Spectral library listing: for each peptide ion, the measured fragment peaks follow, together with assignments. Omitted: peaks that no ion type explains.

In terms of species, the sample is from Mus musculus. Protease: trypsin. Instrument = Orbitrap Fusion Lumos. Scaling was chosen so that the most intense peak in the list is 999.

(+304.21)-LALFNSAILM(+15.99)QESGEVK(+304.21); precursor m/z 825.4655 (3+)
120.080 465 immonium F
258.108 57 internal QE
262.118 70 internal FN
276.101 74 internal M(+15.99)Q
305.214 325 whole tag
390.303 101 a1
418.298 294 b1
451.319 999 y1
489.335 295 b2
550.388 273 y2
574.424 52 a3
602.419 658 b3
679.430 86 y3
736.452 146 y4
749.487 390 b4
823.483 304 y5
863.529 159 b5
932.551 579 b6-H2O
950.561 343 b6
952.524 127 y6
1003.586 354 b7-H2O
1021.597 388 b7
1063.563 77 y7-NH3
1134.680 196 b8
1247.765 78 b9
Posterior probability: 99%

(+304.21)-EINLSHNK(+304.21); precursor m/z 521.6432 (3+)
110.071 634 immonium H
225.098 70 internal SH
228.134 58 internal IN
252.109 77 internal HN
305.214 416 whole tag
351.714 118 y3++
395.231 39 y4++
406.262 54 a1
434.257 411 b1
451.320 999 y1
548.337 59 y2-NH3
565.363 408 y2
633.389 56 a3
661.384 714 b3
702.422 146 y3
746.473 71 a4
774.467 173 b4
789.453 100 y4
833.506 41 a5
843.489 152 b5-H2O
861.500 199 b5
Posterior probability: 99%

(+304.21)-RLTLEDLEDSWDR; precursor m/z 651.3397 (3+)
158.092 81 y1-NH3
159.092 310 immonium W
175.119 627 y1
231.161 58 b1++
273.118 146 y2-NH3
305.214 84 whole tag
358.161 59 internal LED
459.199 55 y3-NH3
476.225 48 y3
557.373 108 b2-NH3
563.257 816 y4
658.420 188 b3-NH3
678.284 255 y5
771.505 65 b4-NH3
807.326 222 y6
917.574 69 b5
920.410 525 y7
1015.571 92 b6-NH3
1032.600 656 b6
1035.436 202 y8
1146.469 63 y9-H2O
1164.479 149 y9
1274.726 172 b8
1277.561 127 y10
1378.608 145 y11
1389.753 492 b9
1458.777 77 b10-H2O
1476.786 133 b10
1491.691 166 y12
1952.003 999 p
Posterior probability: 99%

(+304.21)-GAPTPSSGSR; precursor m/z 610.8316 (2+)
112.087 108 immonium R-NH3
158.092 172 y1-NH3
175.119 592 y1
245.124 79 y2-NH3
262.150 57 y2
305.214 257 whole tag
319.172 79 y3
362.235 192 b1
389.177 72 y4-NH3
405.278 153 a2
406.204 82 y4
433.273 370 b2
573.263 274 y6-NH3
590.289 203 y6
601.824 56 p-H2O++
603.379 57 a4
613.362 67 b4-H2O
631.373 261 b4
771.362 89 y8-NH3
788.390 273 y8
859.426 85 y9
1220.655 999 p
Posterior probability: 99%

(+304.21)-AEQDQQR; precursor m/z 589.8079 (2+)
158.092 57 y1-NH3
175.119 253 y1
286.151 62 y2-NH3
303.177 53 y2
305.214 32 whole tag
348.257 33 a1
372.152 35 internal QDQ
376.252 138 b1
413.226 72 y3-H2O
414.210 64 y3-NH3
431.236 696 y3
505.294 149 b2
546.263 44 y4
633.353 95 b3
657.295 30 y5-NH3
674.322 174 y5
748.380 284 b4
803.365 59 y6
876.438 75 b5
1178.609 999 p
Posterior probability: 99%

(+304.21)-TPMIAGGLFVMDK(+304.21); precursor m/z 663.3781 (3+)
120.080 358 immonium F
186.087 57 internal AGG
219.149 82 internal FV-CO
242.149 30 internal IAG
247.144 34 internal FV
299.171 30 internal IAGG
305.214 202 whole tag
406.262 304 b1
451.320 999 y1
566.347 354 y2
606.360 50 a3
634.355 687 b3
697.387 505 y3
719.443 52 a4
747.439 602 b4
796.455 177 y4
818.475 430 b5
875.497 354 b6
904.525 46 a7
932.518 899 b7
943.524 103 y5
1017.608 46 a8
1045.601 165 b8
Posterior probability: 99%